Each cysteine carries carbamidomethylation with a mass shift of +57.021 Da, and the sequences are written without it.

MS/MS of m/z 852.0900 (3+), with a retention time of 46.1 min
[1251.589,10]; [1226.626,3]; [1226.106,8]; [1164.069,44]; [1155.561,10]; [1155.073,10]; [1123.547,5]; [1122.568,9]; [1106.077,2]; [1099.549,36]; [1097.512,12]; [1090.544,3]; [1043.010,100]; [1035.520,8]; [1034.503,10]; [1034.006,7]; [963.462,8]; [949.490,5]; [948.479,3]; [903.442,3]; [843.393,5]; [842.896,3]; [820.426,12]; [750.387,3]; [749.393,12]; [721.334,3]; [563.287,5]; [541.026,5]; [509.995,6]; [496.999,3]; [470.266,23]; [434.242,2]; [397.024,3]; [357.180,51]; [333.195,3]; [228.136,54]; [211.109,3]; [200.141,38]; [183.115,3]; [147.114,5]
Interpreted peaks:
y1+	147.114
y2+	333.195
y3+	434.242
y4+	563.287
y6+	749.393
y7+	820.426
y8+	948.479
y9+	1035.520
y11+	1251.589
y19++	1043.010
y20++	1099.549
y21++	1164.069
b2+	228.136
b3+	357.180
b4+	470.266
b17++	903.442
y19-H2O++	1034.006
y19-NH3++	1034.503
y20-H2O++	1090.544
y21-H2O++	1155.073
y21-NH3++	1155.561
b2-NH3+	211.109
a2+	200.141
Best match: NLELPSAEHQAIESSQASVETWK, very strong, 99%
PTMs: none; Chemical formula: C110H172N30O40; Monoisotopic mass: 2553.2347 Da; Precursor mass error: +5.3 ppm; Share of listed intensity explained: 84%; Bond coverage: 12 of 22; Taxon: Homo sapiens; Residues whose order the peaks leave open: N1-L2, P5-I12, E13-S14, S18-V19

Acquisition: Taxonomy: Homo sapiens. Precursor fragmentation: HCD.